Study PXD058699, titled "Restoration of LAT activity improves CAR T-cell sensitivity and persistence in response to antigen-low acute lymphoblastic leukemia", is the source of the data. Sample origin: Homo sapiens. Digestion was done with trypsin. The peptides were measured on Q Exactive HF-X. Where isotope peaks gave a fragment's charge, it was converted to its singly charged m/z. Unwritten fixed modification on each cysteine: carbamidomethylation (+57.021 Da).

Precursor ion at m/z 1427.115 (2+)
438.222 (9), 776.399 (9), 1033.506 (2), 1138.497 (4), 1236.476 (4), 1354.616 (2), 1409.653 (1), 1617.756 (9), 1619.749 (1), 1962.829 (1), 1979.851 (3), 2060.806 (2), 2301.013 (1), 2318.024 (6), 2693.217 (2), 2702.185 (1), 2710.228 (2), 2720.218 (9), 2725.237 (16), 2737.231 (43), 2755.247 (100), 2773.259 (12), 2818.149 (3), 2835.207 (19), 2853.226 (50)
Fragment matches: {"y(3) +PCR(+6)": 438.222, "y(10)": 1236.476, "b(6)": 776.399, "b(8) +QE": 1033.506, "b(13)": 1617.756, "y(10)-H3PO4": 1138.497, "y(17)-H3PO4": 1979.851, "y(17)-NH3": 2060.806, "b(20)-H3PO4": 2318.024, "precursor": 2853.226}
ID: R(+6)QLQEDQENNLQDNQTSNSS(ph)PCR(+6) - tentative, 40% / R(+6)QLQEDQENNLQDNQTS(ph)NSSPCR(+6) - doubtful, 5% / R(+6)QLQEDQENNLQDNQTSNS(ph)SPCR(+6) - doubtful, 5% / another sequence or form - tentative, 50%
Too few site-determining ions to place the modification firmly.